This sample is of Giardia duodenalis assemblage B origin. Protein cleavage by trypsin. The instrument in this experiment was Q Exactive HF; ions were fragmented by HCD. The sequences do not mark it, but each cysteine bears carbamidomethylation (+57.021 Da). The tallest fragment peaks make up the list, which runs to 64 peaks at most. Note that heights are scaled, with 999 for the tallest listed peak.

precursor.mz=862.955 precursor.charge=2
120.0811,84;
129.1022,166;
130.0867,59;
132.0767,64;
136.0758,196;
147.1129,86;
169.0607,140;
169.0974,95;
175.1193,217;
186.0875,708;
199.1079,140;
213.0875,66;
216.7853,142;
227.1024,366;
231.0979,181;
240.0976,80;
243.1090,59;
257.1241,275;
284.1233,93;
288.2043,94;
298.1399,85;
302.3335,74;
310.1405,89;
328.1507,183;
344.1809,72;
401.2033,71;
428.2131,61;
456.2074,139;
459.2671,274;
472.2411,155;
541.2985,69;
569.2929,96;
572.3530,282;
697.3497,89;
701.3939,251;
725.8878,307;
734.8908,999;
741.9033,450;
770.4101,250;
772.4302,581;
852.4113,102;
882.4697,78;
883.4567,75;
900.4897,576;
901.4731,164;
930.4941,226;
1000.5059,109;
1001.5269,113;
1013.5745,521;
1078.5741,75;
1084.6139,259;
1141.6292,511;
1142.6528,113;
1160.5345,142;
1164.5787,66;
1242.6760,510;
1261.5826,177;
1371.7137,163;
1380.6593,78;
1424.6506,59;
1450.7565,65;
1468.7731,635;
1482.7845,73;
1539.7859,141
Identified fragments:
y(1): 175.1193
y(2): 288.2043
y(4): 459.2671
y(5): 572.3530
y(6): 701.3939
y(7): 772.4302
y(8): 900.4897
y(9): 1013.5745
y(10): 1084.6139
y(11): 1141.6292
y(12): 1242.6760
y(13): 1371.7137
y(14): 1468.7731
y(14)++: 734.8908
y(15)++: 770.4101
b(2): 186.0875
b(3): 257.1241
y(8)-NH3: 883.4567
y(14)-H2O: 1450.7565
y(14)-H2O++: 725.8878
b(2)-NH3: 169.0607
b(3)-NH3: 240.0976
int(AP): 169.0974
int(PE-CO): 199.1079
int(PE): 227.1024
int(APE): 298.1399
int(PET-H2O): 310.1405
int(PET): 328.1507
int(PETGA): 456.2074
int(PETGAL): 569.2929
Proposed peptide: GQAPETGALQAELGNLR - 90%
Modified residues: none
Molecular formula: C72H121N23O26
Share of listed intensity explained: 69%
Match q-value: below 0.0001
Residues the ladder does not order: G1-Q2, G14-N15
Probable co-eluting peptide: ETAYTCVESSYFLR (2+, m/z 863.39): b(2) 231.0979, y(8) 1000.5059, y(9) 1160.5345, y(10) 1261.5826, y(11) 1424.6506